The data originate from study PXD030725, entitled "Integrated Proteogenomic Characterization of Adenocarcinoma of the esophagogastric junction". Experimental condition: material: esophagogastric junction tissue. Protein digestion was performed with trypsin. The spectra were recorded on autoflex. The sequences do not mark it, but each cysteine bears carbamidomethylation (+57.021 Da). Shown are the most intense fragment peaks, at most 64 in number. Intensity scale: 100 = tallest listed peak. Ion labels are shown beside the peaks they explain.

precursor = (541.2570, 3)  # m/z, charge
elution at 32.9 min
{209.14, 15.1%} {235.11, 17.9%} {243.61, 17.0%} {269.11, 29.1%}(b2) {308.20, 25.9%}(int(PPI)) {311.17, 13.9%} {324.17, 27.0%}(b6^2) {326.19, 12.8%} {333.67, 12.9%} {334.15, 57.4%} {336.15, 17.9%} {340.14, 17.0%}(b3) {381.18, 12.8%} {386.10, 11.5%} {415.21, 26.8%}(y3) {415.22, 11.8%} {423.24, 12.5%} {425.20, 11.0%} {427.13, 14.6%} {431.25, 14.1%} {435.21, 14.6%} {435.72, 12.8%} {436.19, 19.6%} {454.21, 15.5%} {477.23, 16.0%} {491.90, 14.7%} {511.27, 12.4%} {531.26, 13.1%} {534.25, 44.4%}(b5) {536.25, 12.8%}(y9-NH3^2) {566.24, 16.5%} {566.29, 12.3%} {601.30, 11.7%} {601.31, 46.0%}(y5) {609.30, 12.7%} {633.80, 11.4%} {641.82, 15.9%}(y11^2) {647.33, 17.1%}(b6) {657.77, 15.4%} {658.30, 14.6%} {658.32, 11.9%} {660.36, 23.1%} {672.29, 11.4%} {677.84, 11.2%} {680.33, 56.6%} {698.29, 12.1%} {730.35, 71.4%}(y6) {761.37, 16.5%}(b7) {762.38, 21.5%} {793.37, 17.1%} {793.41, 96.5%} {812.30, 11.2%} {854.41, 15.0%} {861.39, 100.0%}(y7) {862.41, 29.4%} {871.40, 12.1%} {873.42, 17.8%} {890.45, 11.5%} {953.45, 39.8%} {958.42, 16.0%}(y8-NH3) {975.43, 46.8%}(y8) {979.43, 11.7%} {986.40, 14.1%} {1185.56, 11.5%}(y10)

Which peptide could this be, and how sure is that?
MHAPPINMESVHMK (very strong)

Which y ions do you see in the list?
y3, y5, y6, y7, y8, y10 and y11.

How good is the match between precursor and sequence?
The mass error is -5.1 ppm, as the calculated m/z is 541.2598.